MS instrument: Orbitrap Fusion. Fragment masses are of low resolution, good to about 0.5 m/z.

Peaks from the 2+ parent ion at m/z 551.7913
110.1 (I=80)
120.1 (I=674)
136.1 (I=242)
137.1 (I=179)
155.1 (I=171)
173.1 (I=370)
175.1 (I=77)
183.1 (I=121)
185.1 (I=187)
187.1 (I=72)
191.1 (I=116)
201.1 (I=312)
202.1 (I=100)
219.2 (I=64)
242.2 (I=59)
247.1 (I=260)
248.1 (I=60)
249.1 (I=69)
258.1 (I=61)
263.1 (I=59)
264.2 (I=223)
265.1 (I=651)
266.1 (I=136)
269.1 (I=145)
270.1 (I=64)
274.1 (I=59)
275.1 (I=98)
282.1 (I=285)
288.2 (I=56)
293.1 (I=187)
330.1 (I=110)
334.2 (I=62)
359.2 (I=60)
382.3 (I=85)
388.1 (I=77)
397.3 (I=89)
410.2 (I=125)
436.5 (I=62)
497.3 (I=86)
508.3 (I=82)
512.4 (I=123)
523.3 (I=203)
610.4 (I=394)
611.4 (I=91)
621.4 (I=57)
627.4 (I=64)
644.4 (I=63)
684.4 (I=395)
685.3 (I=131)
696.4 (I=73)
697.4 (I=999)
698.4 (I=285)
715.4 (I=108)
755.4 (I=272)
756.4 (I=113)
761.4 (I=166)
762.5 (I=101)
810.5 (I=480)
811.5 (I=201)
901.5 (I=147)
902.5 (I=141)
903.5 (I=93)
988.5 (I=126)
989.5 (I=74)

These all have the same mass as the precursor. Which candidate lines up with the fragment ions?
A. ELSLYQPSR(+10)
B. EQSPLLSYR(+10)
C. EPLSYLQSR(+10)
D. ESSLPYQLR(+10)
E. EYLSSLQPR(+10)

E = EYLSSLQPR(+10). Count the b and y ions that match: 4 for A, 4 for B, 2 for C, 1 for D and 8 for E.

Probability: 0.99
Peak labels:
- y6, 697.4
- a2, 265.1
- y7, 810.5
- y5, 610.4
- y6 13C, 698.4
- y2, 282.1
- Imm-Y, 136.1
- y2-H2O, 264.2
- y4, 523.3
- y7 13C, 811.5
- y1, 185.1
- b2, 293.1
- b8-NH3, 901.5
- y3, 410.2
- b2-H2O, 275.1
- y5 13C, 611.4
- b3-H2O, 388.1